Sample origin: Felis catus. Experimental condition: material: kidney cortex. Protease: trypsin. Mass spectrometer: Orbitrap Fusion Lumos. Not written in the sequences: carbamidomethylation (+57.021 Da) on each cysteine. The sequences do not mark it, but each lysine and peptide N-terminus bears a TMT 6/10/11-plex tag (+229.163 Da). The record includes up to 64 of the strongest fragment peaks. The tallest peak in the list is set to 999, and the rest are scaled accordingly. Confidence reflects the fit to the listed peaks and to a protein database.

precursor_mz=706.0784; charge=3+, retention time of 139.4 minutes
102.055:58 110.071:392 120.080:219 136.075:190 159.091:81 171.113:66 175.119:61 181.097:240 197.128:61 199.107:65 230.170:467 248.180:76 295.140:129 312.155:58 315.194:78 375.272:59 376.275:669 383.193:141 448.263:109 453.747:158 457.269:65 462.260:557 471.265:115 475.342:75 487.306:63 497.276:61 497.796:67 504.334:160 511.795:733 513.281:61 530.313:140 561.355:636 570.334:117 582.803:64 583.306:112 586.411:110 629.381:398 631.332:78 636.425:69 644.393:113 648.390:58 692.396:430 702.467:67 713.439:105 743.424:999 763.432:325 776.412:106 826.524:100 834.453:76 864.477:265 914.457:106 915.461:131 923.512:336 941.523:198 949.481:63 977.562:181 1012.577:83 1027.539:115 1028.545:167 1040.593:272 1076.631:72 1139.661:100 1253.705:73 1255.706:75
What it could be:
- VNSVNPTVVLTAMGQK (confident)
Share of listed intensity explained: 52%; Bond coverage: 12 of 15; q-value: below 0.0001; Protein: Carbonyl reductase [NADPH] 2-like (A0ABI7Y459); Protein's organism: Felis catus; Residues whose order the peaks leave open: V1-S3, P6-T7
Ion assignments: int PT-CO = 171.11; int PT-H2O = 181.10; int PT = 199.11; tag ion = 230.17; y1 = 376.28; y2-NH3 = 487.31; y2 = 504.33; b3 = 530.31; y3 = 561.36; b4 = 629.38; y4 = 692.40; b5 = 743.42; y5 = 763.43; y6 = 864.48; b7-H2O = 923.51; b7 = 941.52; y7 = 977.56; b8 = 1040.59; y8 = 1076.63; b9 = 1139.66